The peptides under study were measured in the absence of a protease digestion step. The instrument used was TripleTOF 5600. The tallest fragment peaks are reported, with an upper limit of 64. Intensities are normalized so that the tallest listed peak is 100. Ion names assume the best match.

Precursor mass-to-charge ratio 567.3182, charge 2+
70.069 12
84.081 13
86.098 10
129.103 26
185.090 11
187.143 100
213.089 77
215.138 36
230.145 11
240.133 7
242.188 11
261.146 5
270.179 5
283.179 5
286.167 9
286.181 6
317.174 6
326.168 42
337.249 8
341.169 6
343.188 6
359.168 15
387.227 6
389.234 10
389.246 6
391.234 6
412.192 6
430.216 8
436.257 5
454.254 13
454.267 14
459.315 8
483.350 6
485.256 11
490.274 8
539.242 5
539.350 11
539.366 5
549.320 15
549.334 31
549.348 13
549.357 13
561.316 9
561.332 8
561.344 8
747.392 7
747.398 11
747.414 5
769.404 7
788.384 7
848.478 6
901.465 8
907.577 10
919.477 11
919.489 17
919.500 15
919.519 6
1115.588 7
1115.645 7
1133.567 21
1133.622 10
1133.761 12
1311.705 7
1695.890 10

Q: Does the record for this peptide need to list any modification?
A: None.

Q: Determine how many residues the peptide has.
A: A total of 10 residues.

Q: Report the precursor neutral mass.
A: The m/z less the proton mass (1.00728), all multiplied by 2, is 1132.622 Da.

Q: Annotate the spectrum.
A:
a2: 187.143
b2: 215.138
y8: 919.489
Imm-K-NH3: 84.081
y6: 747.398
y3: 389.234
precursor: 1133.622
Imm-L/I: 86.098
y5: 561.332
y8-H2O: 901.465
b3: 286.181
b4: 387.227
y2: 261.146

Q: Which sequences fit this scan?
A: TLATWATKEL
Est. probability: 99%

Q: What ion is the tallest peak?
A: The peak at m/z 187.143 comes from a2, that is, the first 2 residues (TL), charge 1+, minus CO.

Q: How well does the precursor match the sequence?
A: Calculated m/z 567.3137 implies an error of +8.0 ppm.

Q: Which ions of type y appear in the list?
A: y2, y3, y5, y6 and y8.

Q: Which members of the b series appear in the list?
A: b2, b3 and b4.